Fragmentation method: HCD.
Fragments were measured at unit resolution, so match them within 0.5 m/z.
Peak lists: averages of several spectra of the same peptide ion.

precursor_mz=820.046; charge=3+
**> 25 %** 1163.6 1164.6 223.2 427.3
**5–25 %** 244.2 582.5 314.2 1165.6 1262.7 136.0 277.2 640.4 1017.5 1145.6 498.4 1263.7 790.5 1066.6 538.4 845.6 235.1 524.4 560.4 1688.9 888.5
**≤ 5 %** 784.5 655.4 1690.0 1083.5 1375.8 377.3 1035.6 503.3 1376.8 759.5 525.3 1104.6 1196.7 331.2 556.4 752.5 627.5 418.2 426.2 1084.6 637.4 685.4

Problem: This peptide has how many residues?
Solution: Residue count: 20.

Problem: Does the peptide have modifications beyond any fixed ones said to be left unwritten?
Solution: No modifications to list.

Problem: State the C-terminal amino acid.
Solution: Lysine (K).

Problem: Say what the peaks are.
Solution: y(3) at 377.3; y(4) at 524.4; y(5)++ at 331.2; y(6) at 790.5; y(8) at 1066.6; y(9) at 1163.6; y(9)++ at 582.5; y(10) at 1262.7; y(11) at 1375.8; y(14) at 1688.9; y(18)++ at 1104.6; b(9) at 1083.5; b(10) at 1196.7; y(9)-H2O at 1145.6; a(2) at 223.2; Y immonium at 136.0; b(9) M+1 at 1084.6; y(9) M+1 at 1164.6; y(10) M+1 at 1263.7; y(11) M+1 at 1376.8; y(14) M+1 at 1690.0

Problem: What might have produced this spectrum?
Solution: SYGWFEPSELVPFEEHFTEK
P(correct): 0.99

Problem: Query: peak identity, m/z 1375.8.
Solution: m/z 1375.8 is identified as y(11), representing the last 11 residues (LVPFEEHFTEK), charge 1+.

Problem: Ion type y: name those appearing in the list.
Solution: y3, y4, y5, y6, y8, y9, y10, y11, y14 and y18.